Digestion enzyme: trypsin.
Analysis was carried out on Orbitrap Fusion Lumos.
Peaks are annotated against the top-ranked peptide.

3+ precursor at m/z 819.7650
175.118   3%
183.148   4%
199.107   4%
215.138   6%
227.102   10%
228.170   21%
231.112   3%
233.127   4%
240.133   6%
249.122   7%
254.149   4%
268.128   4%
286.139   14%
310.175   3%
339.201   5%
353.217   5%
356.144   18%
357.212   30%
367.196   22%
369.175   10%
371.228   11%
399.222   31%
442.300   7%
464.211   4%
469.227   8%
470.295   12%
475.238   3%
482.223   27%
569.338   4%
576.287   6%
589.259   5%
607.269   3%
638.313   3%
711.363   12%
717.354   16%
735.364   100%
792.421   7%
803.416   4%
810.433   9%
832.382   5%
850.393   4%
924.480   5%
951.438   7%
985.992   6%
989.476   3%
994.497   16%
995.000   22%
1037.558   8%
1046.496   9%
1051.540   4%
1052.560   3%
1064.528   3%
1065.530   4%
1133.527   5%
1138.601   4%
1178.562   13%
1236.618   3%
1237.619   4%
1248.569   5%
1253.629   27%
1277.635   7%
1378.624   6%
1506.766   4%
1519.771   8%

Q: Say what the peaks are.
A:
y7 735.364
b3 357.212
y4 482.223
y19(2+) M+1 995.000
y3 367.196
b2 228.170
int PEE 356.144
y19(2+) 994.497
y11 1178.562
b4 470.295
int KEI 371.228
int PE 227.102
int DPGV 369.175
int EIPE 469.227
y15 1519.771
y9 951.438
a4 442.300
y12 1277.635
int LT 215.138
y19-NH3(2+) 985.992
b3-H2O 339.201
int KEI-H2O 353.217
int PGVN[Deamidated]GY 589.259
y8-H2O 832.382
y4-H2O 464.211
y10 M+1 1065.530
int PGV 254.149
y8 850.393
int PE-CO 199.107
y10 1064.528
y2 310.175
b10 1052.560
y6 638.313

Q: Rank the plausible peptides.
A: VKEIPEELGGKVNLTDPGVN[Deamidated]GYK
Estimated confidence: very strong, 99%

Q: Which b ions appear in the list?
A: b2, b3, b4 and b10.

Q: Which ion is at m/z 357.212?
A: m/z 357.212, ion b3, the first 3 residues (VKE), charge 1+.